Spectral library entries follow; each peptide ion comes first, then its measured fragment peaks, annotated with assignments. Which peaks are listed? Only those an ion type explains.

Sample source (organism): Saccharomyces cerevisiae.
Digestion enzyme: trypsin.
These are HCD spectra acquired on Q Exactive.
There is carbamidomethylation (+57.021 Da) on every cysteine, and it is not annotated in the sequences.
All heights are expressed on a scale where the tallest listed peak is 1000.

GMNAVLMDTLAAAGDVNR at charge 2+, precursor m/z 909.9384
1445.755 [222] [y14+]
1346.664 [1000] [y13+]
1233.580 [823] [y12+]
1102.552 [582] [y11+]
987.522 [602] [y10+]
773.405 [736] [y8+]
702.346 [525] [y7+]
631.317 [536] [y6+]
388.227 [314] [y3+]
374.147 [826] [b4+]
346.153 [154] [a4+]
303.111 [312] [b3+]
Assignment confidence: 0.90

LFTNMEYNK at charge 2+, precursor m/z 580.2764
1046.449 [50] [y8+]
1028.437 [31] [y8-H2O+]
899.387 [236] [b7+]
882.362 [35] [b7-NH3+]
798.344 [98] [y6+]
781.315 [31] [y6-NH3+]
684.302 [94] [y5+]
553.256 [65] [y4+]
535.249 [36] [y4-H2O+]
514.726 [45] [y8-H2O++]
424.217 [164] [y3+]
407.193 [30] [y3-NH3+]
375.130 [55] [internal-NME]
347.138 [47] [internal-TNM]
278.112 [29] [internal-YN]
261.157 [302] [b2+]
261.090 [55] [internal-ME]
249.122 [47] [internal-FT]
246.090 [37] [internal-NM]
244.129 [48] [y2-NH3+]
233.164 [662] [a2+]
221.129 [29] [internal-FT-CO]
216.097 [116] [internal-TN]
147.112 [152] [y1+]
136.075 [99] [Y immonium]
130.086 [91] [y1-NH3+]
129.102 [314] [y1-H2O+]
120.081 [1000] [F immonium]
102.055 [15] [E immonium]
87.055 [16] [N immonium]
86.097 [929] [L/I immonium]
84.081 [164] [K-NH3 immonium]
84.045 [52] [E-H2O immonium]
Assignment confidence: 0.99